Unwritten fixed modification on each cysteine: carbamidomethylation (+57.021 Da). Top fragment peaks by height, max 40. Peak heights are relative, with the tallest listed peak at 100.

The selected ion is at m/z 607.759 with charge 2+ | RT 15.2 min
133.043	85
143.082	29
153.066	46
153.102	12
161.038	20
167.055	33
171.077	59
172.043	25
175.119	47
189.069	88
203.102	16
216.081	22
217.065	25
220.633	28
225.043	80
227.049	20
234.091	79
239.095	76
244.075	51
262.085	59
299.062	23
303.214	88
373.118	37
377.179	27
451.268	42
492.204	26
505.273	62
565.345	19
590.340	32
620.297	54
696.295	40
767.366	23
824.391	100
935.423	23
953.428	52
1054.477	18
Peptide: CTEGFN[Deamidated]SDRK
Conf.: very high
Also possible: none
Modified residues: deamidation on N6; Calculated monoisotopic mass: 1213.5034 Da; Backbone bonds with an ion: 7 of 9; Protein match: Vitronectin (VTN, F6V881); Protein positions: 28-37; Species: Equus caballus; Observed mass: 1213.503 Da; Order not shown by the fragments: S7-D8, R9-K10
Matched peaks: 133.04 a1+ | 234.09 a2+ | 244.08 b2-H2O+ | 262.09 b2+ | 303.21 y2+ | 373.12 b3-H2O+ | 505.27 y4+ | 620.30 y5+ | 767.37 y6+ | 824.39 y7+ | 935.42 y8-H2O+ | 953.43 y8+ | 1054.48 y9+

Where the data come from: Sample from Equus caballus. Conditions of this sample: material: synovial fluid; health: osteoarthritis; extract: ProteoMiner low-abundance protein enrichment, on-bead tryptic digest. Protease for the digest: trypsin. Analysis was carried out on Q Exactive.